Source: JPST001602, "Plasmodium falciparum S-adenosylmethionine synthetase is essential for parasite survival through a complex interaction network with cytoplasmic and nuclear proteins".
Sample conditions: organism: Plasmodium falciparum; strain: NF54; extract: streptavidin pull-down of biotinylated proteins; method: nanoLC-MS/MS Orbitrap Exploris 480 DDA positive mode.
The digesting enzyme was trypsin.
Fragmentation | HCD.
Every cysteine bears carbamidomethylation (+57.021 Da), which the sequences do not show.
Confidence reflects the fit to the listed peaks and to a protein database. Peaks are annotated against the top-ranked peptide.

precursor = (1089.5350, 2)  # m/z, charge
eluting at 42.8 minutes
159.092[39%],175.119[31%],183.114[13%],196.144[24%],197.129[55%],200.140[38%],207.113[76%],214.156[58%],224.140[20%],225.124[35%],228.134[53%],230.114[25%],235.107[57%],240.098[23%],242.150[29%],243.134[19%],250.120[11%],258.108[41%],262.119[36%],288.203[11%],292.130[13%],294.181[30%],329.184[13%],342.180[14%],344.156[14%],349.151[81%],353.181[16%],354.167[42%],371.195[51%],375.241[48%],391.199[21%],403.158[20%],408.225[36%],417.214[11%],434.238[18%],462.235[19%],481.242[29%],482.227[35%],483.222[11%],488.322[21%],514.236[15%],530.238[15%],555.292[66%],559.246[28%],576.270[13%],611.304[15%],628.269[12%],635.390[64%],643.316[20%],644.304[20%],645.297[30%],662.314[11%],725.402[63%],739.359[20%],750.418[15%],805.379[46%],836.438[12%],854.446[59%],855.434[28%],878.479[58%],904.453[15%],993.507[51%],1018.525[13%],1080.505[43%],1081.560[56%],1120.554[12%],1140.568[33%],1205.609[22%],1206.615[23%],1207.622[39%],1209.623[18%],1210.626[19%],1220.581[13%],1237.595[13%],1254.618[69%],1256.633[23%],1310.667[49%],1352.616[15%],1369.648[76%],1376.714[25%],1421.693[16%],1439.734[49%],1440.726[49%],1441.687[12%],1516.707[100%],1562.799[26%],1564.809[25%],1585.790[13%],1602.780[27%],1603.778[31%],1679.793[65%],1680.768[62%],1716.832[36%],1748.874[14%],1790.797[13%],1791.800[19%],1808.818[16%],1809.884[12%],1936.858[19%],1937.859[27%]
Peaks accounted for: 294.181: y2 +FK | 408.225: y3 +N | 555.292: y4 +F | 725.402: y6 +GL | 854.446: y7 +E | 1081.560: y9 +NI | 1209.623: y10 +Q | 1310.667: y11 +T | 1439.734: y12 +E | 1602.780: y13 +Y | 1716.832: y14 +N | 235.107: b2 +SF | 349.151: b3 +N | 462.235: b4 +I | 576.270: b5 +N | 391.199: y3-NH3 | 836.438: y7-H2O | 1421.693: y12-H2O | 559.246: b5-NH3 | 207.113: a2 | 434.238: a4 | 1080.505: parent-H2O^2 | 342.180: int NIN | 344.156: int TQN | 1210.626: y10+i | 1440.726: y12+i | 1603.778: y13+i
Assignment: SFNINYETQNIEGLFNFK
Estimated probability: 99%
Mods: none; Calculated monoisotopic mass: 2177.0429 Da; Precursor error: +5.7 ppm; Share of listed intensity explained: 32%; Precursor neutral mass: 2177.055 Da
Further peaks fit a co-eluting peptide: QLEQYFDNFDQDFLSLR/2 at m/z 1089.52, with 175.119: y1 | 242.150: b2 | 288.203: y2 | 371.195: b3 | 488.322: y4 | 635.390: y5 | 662.314: b5 | 750.418: y6 | 878.479: y7 | 1140.568: y9 | 1254.618: y10 | 1516.707: y12